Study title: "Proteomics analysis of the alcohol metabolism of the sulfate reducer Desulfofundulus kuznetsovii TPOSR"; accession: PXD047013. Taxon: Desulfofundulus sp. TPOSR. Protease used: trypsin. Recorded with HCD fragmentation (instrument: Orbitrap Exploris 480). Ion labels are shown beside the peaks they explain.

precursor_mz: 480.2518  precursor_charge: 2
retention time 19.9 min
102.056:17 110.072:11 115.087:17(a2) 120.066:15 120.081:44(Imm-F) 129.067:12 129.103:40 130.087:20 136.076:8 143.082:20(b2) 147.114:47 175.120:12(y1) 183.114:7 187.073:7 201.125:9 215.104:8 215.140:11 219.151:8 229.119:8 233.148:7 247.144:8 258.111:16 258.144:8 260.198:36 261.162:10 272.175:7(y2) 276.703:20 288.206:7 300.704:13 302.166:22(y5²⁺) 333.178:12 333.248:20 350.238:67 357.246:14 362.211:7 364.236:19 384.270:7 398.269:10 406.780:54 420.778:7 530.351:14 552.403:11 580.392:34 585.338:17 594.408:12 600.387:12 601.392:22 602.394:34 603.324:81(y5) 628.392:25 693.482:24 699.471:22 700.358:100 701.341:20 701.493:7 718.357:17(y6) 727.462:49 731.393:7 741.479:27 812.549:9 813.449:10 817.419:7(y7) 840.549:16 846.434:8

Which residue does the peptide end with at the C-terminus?
It is arginine (R).

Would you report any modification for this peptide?
No modifications to list.

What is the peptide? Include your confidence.
AAVDPSFPR
Certainty: 98%